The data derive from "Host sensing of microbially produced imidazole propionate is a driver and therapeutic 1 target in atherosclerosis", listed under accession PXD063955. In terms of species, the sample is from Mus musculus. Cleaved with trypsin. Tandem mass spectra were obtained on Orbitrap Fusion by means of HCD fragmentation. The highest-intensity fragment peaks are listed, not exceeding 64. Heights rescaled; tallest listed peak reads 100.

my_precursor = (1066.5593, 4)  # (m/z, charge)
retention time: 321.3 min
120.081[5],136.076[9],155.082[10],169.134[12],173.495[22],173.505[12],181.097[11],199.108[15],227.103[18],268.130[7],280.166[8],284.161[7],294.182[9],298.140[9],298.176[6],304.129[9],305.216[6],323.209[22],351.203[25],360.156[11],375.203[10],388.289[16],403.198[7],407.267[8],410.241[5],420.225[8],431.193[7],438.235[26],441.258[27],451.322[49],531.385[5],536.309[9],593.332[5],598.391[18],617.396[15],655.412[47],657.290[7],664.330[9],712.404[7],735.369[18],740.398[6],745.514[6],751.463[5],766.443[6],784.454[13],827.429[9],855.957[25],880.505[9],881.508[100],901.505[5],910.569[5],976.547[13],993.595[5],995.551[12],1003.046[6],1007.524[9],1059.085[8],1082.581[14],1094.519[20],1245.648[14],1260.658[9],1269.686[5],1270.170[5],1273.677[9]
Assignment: (ac)-AAPGPVSPEAPFDPSK(tmtpro)PPVIEGFSPTVYSNPEGFK(tmtpro)
Probability correct: 60%
Neutral mass: 4262.208 Da
Assigned peaks: 120.081 [imm F], 136.076 [imm Y], 280.166 [int(PTV-H2O)], 284.161 [int(PVS)], 294.182 [int(PPV)], 298.140 [int(PEA)], 298.176 [int(PTV)], 305.216 [tag ion], 351.203 [int(PGPV)], 360.156 [int(PFD)], 407.267 [int(PPVI)], 431.193 [int(APFD)], 438.235 [int(PGPVS)], 441.258 [y5++], 451.322 [y1], 536.309 [int(PPVIE)], 593.332 [int(PPVIEG)], 598.391 [y2], 617.396 [int(PSK(tmtpro))], 655.412 [y3], 657.290 [int(PEAPFD)], 766.443 [y4-H2O], 784.454 [y4], 881.508 [y5], 910.569 [int(PSK(tmtpro)PPV)], 976.547 [int(PFDPSK(tmtpro))], 995.551 [y6], 1082.581 [y7], 1245.648 [y8]